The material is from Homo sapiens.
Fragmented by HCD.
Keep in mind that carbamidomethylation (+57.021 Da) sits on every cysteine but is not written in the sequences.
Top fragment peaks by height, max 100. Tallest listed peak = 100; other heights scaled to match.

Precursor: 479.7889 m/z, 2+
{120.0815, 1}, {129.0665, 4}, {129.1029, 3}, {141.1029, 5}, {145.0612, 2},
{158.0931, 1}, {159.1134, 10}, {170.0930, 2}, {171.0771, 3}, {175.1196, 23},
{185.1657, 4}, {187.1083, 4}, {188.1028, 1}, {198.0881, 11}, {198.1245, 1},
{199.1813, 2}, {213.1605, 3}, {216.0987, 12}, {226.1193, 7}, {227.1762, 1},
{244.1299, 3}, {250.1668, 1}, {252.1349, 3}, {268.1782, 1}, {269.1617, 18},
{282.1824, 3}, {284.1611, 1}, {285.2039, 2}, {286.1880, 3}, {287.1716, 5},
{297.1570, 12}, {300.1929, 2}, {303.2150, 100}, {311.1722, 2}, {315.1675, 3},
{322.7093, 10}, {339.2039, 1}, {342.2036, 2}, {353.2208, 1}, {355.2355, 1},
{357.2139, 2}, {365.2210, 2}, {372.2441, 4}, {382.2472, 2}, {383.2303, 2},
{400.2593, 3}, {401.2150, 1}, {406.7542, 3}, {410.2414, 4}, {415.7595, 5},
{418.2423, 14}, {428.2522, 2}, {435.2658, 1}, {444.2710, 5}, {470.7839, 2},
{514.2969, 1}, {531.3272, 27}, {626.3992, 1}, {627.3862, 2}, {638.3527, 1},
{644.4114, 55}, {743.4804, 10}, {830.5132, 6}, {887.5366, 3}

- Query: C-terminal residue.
  That is arginine (R).

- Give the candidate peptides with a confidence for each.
  1. AGSVLLDKR - 99%

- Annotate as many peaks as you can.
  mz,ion
129.0665,b2
145.0612,int. GS
158.0931,y1-NH3
159.1134,int. SV-CO
175.1196,y1
185.1657,int. VL-CO
187.1083,int. SV
188.1028,a3
198.0881,b3-H2O
199.1813,int. LL-CO
213.1605,int. VL
216.0987,b3
227.1762,int. LL
244.1299,int. DK
282.1824,int. SVL-H2O
285.2039,y2-H2O
286.1880,y2-NH3
287.1716,a4
297.1570,b4-H2O
300.1929,int. SVL
303.2150,y2
315.1675,b4
322.7093,y5²⁺
342.2036,int. LLD
357.2139,int. LDK
372.2441,y6²⁺
400.2593,a5
401.2150,y3-NH3
406.7542,y7-H2O²⁺
410.2414,b5-H2O
415.7595,y7²⁺
418.2423,y3
428.2522,b5
435.2658,y8-H2O²⁺
444.2710,y8²⁺
470.7839,prec-H2O²⁺
514.2969,y4-NH3
531.3272,y4
626.3992,y5-H2O
627.3862,y5-NH3
638.3527,b7-H2O
644.4114,y5
743.4804,y6
830.5132,y7
887.5366,y8

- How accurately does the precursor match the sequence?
  The error is +2.6 ppm, given a calculated m/z of 479.7876.

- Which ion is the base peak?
  Assignment for m/z 303.2150: y2, i.e. the last 2 residues (KR), charge 1+.

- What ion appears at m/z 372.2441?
  The m/z 372.2441 peak is y6²⁺, meaning the last 6 residues (VLLDKR), charge 2+.